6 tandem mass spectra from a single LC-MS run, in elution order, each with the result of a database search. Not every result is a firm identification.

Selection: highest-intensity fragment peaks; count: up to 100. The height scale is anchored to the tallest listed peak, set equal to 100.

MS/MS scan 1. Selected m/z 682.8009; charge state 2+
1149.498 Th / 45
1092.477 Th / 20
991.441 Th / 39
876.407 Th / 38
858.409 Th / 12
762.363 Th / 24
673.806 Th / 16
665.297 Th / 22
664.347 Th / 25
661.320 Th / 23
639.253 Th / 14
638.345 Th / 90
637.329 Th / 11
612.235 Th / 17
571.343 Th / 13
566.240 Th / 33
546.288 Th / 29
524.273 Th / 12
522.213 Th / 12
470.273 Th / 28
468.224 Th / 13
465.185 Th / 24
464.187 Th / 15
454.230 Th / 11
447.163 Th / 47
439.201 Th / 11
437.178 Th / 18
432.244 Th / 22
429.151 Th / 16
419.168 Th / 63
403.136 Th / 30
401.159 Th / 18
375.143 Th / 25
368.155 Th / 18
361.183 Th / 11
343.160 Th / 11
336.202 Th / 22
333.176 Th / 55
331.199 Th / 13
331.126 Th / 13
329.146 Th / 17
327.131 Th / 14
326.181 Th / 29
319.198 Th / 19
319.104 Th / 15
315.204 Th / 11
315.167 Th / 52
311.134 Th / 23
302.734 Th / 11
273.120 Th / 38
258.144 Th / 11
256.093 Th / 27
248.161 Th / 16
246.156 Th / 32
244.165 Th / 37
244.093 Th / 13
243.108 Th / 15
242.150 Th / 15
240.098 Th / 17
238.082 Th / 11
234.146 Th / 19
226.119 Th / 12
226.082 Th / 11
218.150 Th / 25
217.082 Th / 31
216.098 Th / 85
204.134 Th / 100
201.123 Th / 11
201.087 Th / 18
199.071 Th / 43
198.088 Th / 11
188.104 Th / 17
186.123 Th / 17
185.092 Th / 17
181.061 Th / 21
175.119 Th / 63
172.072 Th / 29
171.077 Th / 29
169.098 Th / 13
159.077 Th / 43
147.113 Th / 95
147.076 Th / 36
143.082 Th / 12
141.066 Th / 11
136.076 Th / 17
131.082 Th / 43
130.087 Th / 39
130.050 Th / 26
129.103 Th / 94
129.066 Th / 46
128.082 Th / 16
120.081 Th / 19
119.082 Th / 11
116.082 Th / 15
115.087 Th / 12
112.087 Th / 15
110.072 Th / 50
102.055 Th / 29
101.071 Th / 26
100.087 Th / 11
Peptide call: TNGTDNTDNVEGK
Match confidence: high
Peak assignments: immonium E at 102.055 | y1-H2O at 129.103 | y1-NH3 at 130.087 | y1 at 147.113 | y2-H2O at 186.123 | a2 at 188.104 | b2-H2O at 198.088 | b2-NH3 at 199.071 | y2 at 204.134 | b2 at 216.098 | b3-NH3 at 256.093 | b3 at 273.120 | y3-H2O at 315.167 | internal DNV at 329.146 | internal TDN at 331.126 | y3 at 333.176 | internal NVE at 343.160 | y4 at 432.244 | y5 at 546.288 | y6 at 661.320 | y7 at 762.363 | y8 at 876.407 | y9 at 991.441 | y10 at 1092.477 | y11 at 1149.498

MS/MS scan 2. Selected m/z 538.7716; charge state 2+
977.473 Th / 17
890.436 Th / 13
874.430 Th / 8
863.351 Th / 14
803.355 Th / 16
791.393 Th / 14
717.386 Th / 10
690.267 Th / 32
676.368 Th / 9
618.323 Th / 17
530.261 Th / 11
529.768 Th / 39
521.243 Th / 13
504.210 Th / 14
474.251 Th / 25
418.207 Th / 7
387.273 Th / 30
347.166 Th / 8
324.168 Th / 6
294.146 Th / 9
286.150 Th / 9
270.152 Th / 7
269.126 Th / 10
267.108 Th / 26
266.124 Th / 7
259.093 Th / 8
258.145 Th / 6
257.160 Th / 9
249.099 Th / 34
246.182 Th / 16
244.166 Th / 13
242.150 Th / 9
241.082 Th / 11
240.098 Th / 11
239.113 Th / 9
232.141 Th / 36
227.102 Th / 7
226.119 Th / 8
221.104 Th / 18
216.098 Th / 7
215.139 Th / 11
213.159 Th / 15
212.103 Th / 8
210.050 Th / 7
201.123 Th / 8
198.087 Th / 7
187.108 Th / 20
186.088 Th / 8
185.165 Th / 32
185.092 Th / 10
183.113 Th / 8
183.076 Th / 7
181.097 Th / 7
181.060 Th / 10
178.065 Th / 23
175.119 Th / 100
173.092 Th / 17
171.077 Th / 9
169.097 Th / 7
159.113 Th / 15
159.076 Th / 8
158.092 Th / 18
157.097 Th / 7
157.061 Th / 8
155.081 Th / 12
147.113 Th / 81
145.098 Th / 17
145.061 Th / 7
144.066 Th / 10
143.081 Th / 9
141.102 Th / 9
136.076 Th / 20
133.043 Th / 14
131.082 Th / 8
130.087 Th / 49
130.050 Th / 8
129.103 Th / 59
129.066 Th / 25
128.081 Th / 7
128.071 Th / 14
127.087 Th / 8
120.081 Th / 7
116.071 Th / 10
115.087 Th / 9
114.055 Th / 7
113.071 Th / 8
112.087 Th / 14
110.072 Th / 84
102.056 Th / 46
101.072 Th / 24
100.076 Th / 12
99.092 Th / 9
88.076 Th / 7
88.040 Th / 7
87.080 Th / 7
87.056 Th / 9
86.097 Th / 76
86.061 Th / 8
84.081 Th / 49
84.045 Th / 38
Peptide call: ERDSSDIVR
Match confidence: medium
Peak assignments: immonium E-H2O at 84.045 | immonium L/I at 86.097 | immonium D at 88.040 | a1 at 102.056 | immonium R-NH3 at 112.087 | y1-NH3 at 158.092 | y1 at 175.119 | y2-NH3 at 257.160 | b2-NH3 at 269.126 | b2 at 286.150 | y3 at 387.273 | y8++ at 474.251 | prec-H2O++ at 529.768 | prec-NH3++ at 530.261 | y6 at 676.368 | b6 at 690.267 | y7 at 791.393 | b7 at 803.355

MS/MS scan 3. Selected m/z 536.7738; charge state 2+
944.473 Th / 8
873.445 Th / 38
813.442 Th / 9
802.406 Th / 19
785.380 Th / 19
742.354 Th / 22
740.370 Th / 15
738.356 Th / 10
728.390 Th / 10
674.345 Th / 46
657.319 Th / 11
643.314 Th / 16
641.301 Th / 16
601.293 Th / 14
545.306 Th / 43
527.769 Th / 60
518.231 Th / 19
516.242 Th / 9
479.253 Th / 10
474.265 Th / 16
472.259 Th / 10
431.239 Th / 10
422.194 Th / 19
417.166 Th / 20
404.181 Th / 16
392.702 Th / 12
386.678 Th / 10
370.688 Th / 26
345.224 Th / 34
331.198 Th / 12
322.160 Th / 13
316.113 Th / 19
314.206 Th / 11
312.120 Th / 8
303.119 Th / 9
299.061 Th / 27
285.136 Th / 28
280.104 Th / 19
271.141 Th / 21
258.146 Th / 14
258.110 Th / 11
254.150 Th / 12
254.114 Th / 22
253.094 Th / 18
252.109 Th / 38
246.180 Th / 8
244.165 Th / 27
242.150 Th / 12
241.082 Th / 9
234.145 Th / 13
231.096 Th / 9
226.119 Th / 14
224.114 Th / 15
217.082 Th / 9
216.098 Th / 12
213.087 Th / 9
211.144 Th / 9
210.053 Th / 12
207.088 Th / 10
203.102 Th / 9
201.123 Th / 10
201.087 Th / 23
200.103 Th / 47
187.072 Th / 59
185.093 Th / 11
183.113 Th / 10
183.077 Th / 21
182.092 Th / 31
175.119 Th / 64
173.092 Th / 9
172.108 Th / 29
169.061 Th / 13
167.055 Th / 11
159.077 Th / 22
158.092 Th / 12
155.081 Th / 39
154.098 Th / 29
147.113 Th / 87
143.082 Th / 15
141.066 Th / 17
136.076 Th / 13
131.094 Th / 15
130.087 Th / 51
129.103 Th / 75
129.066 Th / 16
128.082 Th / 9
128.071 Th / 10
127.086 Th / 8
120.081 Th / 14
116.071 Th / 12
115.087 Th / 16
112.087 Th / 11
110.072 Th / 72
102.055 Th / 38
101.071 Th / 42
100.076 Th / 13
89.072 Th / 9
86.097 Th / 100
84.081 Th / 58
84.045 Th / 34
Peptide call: QAAQEAEGLR
Match confidence: high
Peak assignments: immonium E-H2O at 84.045 | immonium L/I at 86.097 | a1 at 101.071 | immonium E at 102.055 | immonium R-NH3 at 112.087 | y1-NH3 at 158.092 | a2 at 172.108 | y1 at 175.119 | b2-H2O at 182.092 | b2-NH3 at 183.077 | b2 at 200.103 | b3-NH3 at 254.114 | internal AEG at 258.110 | b3 at 271.141 | y3 at 345.224 | y7-H2O++ at 392.702 | y4 at 474.265 | prec-H2O++ at 527.769 | y5 at 545.306 | y6-NH3 at 657.319 | y6 at 674.345 | y7-NH3 at 785.380 | y7 at 802.406 | y8 at 873.445 | y9 at 944.473

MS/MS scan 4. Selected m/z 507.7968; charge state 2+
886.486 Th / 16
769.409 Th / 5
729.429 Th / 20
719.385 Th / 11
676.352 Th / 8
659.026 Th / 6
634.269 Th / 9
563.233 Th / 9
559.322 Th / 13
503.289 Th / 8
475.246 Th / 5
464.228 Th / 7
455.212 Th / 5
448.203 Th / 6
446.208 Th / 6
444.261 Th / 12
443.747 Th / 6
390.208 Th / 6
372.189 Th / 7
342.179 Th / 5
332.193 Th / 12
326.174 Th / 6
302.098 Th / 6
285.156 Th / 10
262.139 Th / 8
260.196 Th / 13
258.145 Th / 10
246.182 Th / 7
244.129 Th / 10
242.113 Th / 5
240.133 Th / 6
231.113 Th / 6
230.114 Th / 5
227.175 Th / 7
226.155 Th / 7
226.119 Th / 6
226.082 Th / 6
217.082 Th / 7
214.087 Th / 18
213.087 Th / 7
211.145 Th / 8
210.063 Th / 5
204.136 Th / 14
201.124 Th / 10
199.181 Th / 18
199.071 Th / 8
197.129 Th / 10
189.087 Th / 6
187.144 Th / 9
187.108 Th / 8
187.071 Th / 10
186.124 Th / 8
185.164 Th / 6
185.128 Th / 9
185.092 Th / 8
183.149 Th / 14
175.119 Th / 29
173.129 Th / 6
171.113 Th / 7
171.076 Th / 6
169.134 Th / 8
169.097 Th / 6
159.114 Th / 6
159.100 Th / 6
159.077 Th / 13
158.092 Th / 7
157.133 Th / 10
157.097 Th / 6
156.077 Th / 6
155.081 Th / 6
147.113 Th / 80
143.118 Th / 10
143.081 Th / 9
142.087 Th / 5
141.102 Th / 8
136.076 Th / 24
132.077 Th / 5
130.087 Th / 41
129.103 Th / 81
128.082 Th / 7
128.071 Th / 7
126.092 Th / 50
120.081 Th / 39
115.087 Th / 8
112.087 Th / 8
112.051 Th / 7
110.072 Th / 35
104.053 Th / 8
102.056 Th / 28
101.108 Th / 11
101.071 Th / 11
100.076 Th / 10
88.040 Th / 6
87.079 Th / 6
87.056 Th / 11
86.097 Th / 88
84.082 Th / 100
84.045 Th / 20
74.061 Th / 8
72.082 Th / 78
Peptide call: KPIDESVVK
Match confidence: fairly high
Peak assignments: immonium V at 72.082 | immonium E-H2O at 84.045 | immonium K-NH3 at 84.082 | immonium L/I at 86.097 | immonium D at 88.040 | a1 at 101.108 | immonium E at 102.056 | y1-H2O at 129.103 | y1-NH3 at 130.087 | y1 at 147.113 | b2 at 226.155 | y2 at 246.182 | internal PID at 326.174 | y8++ at 443.747 | internal PIDE at 455.212 | y6 at 676.352 | b7 at 769.409 | y8 at 886.486

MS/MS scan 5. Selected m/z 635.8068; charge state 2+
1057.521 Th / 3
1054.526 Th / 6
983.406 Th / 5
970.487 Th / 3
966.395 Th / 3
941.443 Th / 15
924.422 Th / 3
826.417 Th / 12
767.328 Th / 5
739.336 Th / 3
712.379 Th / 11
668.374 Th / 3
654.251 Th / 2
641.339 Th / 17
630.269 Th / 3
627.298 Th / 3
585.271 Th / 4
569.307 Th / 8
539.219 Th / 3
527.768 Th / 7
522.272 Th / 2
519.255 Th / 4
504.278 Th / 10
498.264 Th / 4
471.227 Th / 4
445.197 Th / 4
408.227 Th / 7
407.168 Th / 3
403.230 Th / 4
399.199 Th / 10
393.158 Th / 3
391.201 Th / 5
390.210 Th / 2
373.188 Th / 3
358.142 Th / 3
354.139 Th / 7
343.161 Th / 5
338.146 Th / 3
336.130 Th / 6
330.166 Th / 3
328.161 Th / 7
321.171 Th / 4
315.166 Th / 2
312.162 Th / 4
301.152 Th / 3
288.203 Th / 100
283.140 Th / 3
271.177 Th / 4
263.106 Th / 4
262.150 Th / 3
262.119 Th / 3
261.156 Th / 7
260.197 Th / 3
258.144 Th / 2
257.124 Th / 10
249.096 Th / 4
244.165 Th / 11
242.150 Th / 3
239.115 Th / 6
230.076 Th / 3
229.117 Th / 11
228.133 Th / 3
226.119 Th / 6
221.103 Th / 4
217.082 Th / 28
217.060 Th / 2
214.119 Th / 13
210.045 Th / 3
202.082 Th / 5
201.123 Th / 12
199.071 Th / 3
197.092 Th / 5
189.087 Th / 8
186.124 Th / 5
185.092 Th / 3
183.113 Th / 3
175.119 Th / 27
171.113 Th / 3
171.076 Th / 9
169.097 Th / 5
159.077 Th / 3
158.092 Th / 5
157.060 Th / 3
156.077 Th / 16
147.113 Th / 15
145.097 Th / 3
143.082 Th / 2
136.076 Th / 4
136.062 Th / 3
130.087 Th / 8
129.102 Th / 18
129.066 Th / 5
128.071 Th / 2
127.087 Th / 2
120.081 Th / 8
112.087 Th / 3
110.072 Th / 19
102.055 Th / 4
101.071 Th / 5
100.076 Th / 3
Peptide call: TDLDNAHTDIR
Match confidence: high
Peak assignments: immonium H at 110.072 | immonium R-NH3 at 112.087 | y1-NH3 at 158.092 | y1 at 175.119 | a2 at 189.087 | b2-H2O at 199.071 | internal DL-CO at 201.123 | internal DN-CO at 202.082 | b2 at 217.082 | internal HT-H2O at 221.103 | internal DL at 229.117 | internal DN at 230.076 | internal HT at 239.115 | y2-NH3 at 271.177 | y2 at 288.203 | y5++ at 321.171 | b3 at 330.166 | internal HTD-H2O at 336.130 | internal LDN at 343.161 | internal HTD at 354.139 | y3 at 403.230 | b4 at 445.197 | y8++ at 471.227 | y4 at 504.278 | y9-NH3++ at 519.255 | y9++ at 527.768 | prec-NH3++ at 627.298 | b6 at 630.269 | y5 at 641.339 | y6 at 712.379 | a7 at 739.336 | b7 at 767.328 | y7 at 826.417 | y8-NH3 at 924.422 | y8 at 941.443 | b9 at 983.406 | y9 at 1054.526

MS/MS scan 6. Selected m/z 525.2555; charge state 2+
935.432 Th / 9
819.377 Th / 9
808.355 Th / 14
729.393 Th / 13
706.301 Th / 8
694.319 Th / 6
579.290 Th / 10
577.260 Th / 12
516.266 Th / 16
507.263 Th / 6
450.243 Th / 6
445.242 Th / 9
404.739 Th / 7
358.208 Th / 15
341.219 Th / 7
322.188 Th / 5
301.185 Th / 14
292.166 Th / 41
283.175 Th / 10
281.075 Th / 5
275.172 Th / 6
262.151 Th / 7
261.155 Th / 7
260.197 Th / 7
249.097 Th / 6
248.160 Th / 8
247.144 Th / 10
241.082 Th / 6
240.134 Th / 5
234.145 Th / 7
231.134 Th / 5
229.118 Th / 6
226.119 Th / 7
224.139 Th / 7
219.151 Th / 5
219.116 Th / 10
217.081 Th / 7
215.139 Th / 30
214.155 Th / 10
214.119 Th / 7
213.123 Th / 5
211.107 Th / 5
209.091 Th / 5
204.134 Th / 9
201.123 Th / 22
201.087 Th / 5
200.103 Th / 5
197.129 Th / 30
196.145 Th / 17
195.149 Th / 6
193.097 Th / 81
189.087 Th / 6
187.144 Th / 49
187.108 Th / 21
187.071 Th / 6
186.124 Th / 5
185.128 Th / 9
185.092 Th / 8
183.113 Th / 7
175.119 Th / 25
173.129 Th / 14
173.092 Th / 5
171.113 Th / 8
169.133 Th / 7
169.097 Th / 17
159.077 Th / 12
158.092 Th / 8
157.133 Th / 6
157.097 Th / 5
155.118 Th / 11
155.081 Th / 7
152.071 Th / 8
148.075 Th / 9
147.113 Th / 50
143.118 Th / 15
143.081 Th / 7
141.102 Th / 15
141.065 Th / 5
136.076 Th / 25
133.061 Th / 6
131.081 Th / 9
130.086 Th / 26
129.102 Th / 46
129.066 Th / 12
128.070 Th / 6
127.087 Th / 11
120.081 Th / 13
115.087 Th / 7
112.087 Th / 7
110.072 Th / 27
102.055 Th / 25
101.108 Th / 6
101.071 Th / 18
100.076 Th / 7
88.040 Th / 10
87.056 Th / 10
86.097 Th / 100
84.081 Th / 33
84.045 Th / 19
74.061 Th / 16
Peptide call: QLNDEQFR
Match confidence: high
Peak assignments: immonium E-H2O at 84.045 | immonium L/I at 86.097 | immonium N at 87.056 | immonium D at 88.040 | a1 at 101.071 | immonium E at 102.055 | immonium R-NH3 at 112.087 | immonium F at 120.081 | y1-NH3 at 158.092 | y1 at 175.119 | a2 at 214.155 | b2-H2O at 224.139 | y2 at 322.188 | y3 at 450.243 | y4 at 579.290 | y5 at 694.319 | y6 at 808.355

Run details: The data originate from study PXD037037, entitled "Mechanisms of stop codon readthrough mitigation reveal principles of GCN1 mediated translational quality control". Organisms in this study: Caenorhabditis elegans and Homo sapiens. Protease used: trypsin. Spectra from Q Exactive HF, fragmentation method HCD.